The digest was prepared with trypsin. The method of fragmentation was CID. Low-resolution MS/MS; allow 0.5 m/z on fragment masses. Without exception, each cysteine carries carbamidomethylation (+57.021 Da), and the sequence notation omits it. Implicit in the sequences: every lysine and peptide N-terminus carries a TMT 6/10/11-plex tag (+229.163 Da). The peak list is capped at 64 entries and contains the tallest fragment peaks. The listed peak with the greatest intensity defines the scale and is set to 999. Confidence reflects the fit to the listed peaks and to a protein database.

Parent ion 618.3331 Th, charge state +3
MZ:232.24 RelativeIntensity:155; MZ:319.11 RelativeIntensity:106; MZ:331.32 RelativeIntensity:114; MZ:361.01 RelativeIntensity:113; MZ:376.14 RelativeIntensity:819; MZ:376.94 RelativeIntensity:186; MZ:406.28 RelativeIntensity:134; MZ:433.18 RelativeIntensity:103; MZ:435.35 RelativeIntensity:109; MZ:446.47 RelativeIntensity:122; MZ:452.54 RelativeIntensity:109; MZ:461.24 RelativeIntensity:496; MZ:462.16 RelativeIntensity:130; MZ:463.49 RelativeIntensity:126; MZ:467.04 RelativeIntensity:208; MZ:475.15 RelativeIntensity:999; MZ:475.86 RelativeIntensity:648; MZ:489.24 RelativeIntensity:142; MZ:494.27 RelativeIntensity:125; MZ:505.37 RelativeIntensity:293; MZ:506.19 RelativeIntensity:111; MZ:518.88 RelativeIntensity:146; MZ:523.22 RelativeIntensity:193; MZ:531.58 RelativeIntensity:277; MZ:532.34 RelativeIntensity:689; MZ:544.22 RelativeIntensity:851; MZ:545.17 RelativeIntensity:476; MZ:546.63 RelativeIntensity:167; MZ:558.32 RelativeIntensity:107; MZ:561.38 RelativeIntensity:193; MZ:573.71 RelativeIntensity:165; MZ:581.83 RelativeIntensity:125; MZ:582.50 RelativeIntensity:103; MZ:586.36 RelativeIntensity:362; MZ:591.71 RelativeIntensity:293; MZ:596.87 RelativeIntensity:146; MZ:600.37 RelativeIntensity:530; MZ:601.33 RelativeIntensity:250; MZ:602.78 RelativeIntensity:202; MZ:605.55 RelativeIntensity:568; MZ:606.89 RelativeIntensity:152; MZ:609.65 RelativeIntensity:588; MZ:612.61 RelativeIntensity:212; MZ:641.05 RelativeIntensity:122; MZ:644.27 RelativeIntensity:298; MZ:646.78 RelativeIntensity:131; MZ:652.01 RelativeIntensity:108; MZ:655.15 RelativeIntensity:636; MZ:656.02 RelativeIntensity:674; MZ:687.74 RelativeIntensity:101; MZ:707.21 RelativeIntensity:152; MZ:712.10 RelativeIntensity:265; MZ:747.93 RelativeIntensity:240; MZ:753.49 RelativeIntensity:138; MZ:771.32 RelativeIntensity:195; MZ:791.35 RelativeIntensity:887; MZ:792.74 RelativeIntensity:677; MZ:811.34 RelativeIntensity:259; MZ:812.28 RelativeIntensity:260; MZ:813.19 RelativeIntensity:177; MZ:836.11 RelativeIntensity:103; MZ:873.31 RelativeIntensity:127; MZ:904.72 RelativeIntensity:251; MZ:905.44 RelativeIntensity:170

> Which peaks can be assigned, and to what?
361.01  y3 +EGR
644.27  y6 +VLA
791.35  y7 +F
606.89  y11 2+
544.22  b3 +QGE
812.28  b6 +PGN
475.15  b7 2+ +H
605.55  b9 2+ +IF
811.34  b13 2+
655.15  y12 2+ or b10 2+

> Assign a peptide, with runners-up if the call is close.
QGEPGNHIFVLAEGR
Confidence: secure, 99%

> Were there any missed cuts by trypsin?
No.

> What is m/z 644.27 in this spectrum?
Assignment for m/z 644.27: y6, i.e. the last 6 residues (VLAEGR), charge 1+.

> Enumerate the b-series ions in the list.
b3, b6, b7, b9 and b13.